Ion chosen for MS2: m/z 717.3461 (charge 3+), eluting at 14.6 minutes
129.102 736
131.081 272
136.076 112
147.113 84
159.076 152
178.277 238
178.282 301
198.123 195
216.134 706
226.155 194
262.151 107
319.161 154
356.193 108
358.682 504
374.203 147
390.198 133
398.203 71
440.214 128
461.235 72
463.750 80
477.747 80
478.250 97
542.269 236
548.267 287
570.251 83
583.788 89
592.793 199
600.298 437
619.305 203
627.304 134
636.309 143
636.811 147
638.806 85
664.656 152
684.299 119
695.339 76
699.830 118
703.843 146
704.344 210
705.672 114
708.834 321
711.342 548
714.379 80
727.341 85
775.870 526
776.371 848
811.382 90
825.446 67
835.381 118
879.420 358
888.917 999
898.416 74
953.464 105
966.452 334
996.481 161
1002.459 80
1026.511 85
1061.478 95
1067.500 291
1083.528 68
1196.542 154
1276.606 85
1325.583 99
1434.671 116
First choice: SASKPEPKEETSYPASAAGDK
Certainty: very strong
Calculated mass: 2149.0175 Da
Precursor mass error: -0.5 ppm
Backbone bonds with an ion: 16 of 20
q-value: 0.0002
Source protein: Lipoamide acyltransferase component of branched-chain alpha-keto acid dehydrogenase complex (bfmBB, P37942)
Species: Bacillus subtilis
Order not fixed by the main ion series: S1-A2, S3-K4, P5-E6, G19-D20
Peak identities: {"129.102": "y1-H2O", "131.081": "a2", "136.076": "imm Y", "147.113": "y1", "159.076": "b2", "198.123": "int(SK-H2O)", "216.134": "int(SK)", "226.155": "int(KP)", "319.161": "y3", "356.193": "b4-H2O", "358.682": "y8(2+)", "374.203": "b4", "390.198": "y4", "398.203": "int(PASAA)", "440.214": "y9(2+)", "461.235": "y5", "477.747": "b9(2+)", "542.269": "b10(2+)", "548.267": "y6", "583.788": "b11-H2O(2+)", "592.793": "b11(2+)", "600.298": "b6", "619.305": "y7", "627.304": "b12-H2O(2+)", "636.309": "b12(2+)", "636.811": "b12(2+)+i", "664.656": "y19(3+)", "708.834": "b13-H2O(2+)", "711.342": "parent-H2O(3+)", "727.341": "y14(2+)", "775.870": "y15(2+)", "776.371": "y15(2+)+i", "825.446": "b8", "879.420": "y9", "888.917": "y17(2+)", "966.452": "y10", "996.481": "y19(2+)", "1002.459": "b20(2+)", "1067.500": "y11", "1083.528": "b10", "1196.542": "y12", "1325.583": "y13", "1434.671": "b13"}

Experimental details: In terms of species, the sample is from Bacillus subtilis subsp. subtilis str. 168. Cells crosslinked in suspension with DSSO, lysed; soluble proteome fractionated by protein SEC into pools; tryptic digestion; crosslinked peptides enriched by SCX and separated by peptide SEC; Orbitrap Fusion Lumos or Q Exactive HF LC-MS/MS. Experimental condition: strain: 168; material: cells, soluble proteome; treatment: in-cell crosslinking with DSSO; extract: crosslinked peptides enriched by cation exchange and size exclusion chromatography. Protease: trypsin. The peptides were measured on Orbitrap Fusion Lumos.